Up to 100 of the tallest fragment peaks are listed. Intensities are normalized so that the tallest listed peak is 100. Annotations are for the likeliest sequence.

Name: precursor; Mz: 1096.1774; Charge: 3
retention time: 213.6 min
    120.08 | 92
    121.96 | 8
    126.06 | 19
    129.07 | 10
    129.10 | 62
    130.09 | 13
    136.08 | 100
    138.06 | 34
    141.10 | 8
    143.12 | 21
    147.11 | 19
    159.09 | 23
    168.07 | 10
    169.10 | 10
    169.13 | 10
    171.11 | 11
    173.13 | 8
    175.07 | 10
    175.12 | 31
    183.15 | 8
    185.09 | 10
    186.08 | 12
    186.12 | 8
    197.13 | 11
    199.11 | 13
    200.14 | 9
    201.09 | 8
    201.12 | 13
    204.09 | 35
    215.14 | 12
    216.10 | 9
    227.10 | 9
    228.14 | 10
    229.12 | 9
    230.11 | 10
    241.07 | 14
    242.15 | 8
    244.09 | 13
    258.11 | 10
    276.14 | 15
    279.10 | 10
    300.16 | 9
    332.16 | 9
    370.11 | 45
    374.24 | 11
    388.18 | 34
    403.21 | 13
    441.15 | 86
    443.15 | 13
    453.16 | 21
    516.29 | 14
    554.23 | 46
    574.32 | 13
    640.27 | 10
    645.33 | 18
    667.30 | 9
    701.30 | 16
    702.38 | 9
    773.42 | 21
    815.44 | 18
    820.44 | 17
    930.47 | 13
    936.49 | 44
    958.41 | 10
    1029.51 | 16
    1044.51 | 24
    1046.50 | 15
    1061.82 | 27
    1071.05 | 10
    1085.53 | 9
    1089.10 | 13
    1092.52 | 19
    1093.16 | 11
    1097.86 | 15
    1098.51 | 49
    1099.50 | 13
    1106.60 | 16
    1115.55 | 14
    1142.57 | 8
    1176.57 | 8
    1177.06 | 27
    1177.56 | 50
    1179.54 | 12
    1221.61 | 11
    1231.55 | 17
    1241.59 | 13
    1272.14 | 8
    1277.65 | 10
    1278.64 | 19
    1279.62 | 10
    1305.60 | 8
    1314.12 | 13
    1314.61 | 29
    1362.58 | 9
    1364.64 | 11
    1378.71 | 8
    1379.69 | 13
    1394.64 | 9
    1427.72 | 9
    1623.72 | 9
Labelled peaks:
Imm-F: 120.08
Imm-Y: 136.08
y1: 175.12
a2: 216.10
b2: 244.09
internal GIE: 300.16
y3: 403.21
y4: 516.29
b6-H2O: 640.27
y5: 645.33
y7: 815.44
b9: 1046.50
y20++: 1177.56
y21++: 1241.59
Assignment: (cam)-GENNSVFQLTEQFLTEDYANNGIELNNR (confidence 0.30); or none of these (confidence 0.70)
Measured neutral mass: 3285.510 Da

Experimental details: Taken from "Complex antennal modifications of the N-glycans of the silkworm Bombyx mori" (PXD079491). The origin of the sample is Bombyx mori. Silkworm proteins, HILIC-enriched and trypsin-digested in solution (or gel bands in-gel digested), run on an Ultimate 3000 nano-HPLC with PepMap precolumn and a Q Exactive HF by LC-MS/MS. Experimental condition: extract: HILIC glycopeptide enrichment, trypsin in-solution digest. The protein sample was treated with trypsin for digestion. Mass spectrometer: Q Exactive HF. Fragmentation method: HCD.